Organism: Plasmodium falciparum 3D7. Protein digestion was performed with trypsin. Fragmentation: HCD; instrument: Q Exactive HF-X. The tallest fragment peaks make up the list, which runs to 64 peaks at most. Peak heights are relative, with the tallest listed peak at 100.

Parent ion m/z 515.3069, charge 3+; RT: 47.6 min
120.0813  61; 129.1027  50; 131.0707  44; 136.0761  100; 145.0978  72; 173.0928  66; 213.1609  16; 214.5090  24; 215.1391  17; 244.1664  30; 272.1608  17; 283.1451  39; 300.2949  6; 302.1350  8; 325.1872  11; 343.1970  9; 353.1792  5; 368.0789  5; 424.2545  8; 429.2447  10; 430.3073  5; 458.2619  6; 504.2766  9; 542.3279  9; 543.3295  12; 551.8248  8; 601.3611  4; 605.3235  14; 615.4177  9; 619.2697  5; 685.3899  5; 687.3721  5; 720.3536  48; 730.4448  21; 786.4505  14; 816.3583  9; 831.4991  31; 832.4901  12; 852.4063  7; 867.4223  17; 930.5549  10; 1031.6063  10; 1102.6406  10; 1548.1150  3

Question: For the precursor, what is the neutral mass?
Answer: Take the m/z, subtract 1.00728, multiply what remains by 3, and you get 1542.899 Da.

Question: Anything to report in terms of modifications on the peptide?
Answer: Yes, the peptide has deamidation on N10.

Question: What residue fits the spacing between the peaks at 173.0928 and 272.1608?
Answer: It works out to 99.0680, which fits valine (V) (residue mass 99.0684).

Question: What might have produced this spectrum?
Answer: TAVAVATVTN[Deamidated]GKGLIK - 0.99

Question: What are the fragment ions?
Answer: y1-H2O (129.1027); a2 (145.0978); b2 (173.0928); a3 (244.1664); b3 (272.1608); b4-H2O (325.1872); b4 (343.1970); b5-H2O (424.2545); y4 (430.3073); y11++ (551.8248); y12++ (601.3611); y6 (615.4177); y7 (730.4448); y8 (831.4991); y9 (930.5549); y10 (1031.6063); y11 (1102.6406)

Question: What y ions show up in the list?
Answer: y4, y6, y7, y8, y9, y10, y11 and y12.

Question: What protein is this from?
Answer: 40S ribosomal protein S16, putative (PF3D7_0813900, Q8IAX5), residues 16 to 31.

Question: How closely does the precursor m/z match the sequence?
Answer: Against the calculated m/z of 515.3066, the error is +0.5 ppm.

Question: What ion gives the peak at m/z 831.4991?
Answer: It is y8 at m/z 831.4991: the last 8 residues (TNGKGLIK), charge 1+.